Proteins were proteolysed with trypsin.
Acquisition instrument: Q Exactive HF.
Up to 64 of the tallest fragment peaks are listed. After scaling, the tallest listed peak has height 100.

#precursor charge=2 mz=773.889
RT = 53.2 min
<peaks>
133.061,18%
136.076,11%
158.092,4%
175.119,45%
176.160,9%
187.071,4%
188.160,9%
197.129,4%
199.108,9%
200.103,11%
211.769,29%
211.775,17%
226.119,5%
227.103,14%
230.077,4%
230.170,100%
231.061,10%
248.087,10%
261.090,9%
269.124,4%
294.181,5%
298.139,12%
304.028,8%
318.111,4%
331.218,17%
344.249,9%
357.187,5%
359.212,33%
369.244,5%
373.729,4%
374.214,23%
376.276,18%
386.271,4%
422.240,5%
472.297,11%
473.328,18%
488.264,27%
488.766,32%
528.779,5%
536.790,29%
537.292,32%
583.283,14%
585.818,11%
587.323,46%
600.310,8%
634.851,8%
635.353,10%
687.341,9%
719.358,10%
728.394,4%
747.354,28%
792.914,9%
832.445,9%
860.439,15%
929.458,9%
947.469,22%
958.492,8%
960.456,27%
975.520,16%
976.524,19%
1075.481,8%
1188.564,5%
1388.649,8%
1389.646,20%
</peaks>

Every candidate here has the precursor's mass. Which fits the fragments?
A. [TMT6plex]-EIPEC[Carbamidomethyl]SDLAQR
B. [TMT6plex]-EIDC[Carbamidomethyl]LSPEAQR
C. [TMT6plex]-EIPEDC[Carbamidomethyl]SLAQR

Which one? B, [TMT6plex]-EIDC[Carbamidomethyl]LSPEAQR.

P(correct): 99%
Matched peaks: [(175.12, "y1"), (374.21, "y3"), (600.31, "y5"), (687.34, "y6"), (960.46, "y8"), (1075.48, "y9"), (1188.56, "y10"), (359.21, "b1"), (472.30, "b2"), (587.32, "b3"), (747.35, "b4"), (860.44, "b5"), (947.47, "b6"), (158.09, "y1-17"), (357.19, "y3-17"), (583.28, "y5-17"), (929.46, "b6-18"), (331.22, "a1"), (719.36, "a4"), (832.45, "a5"), (298.14, "int PEA"), (230.17, "cleaved tag")]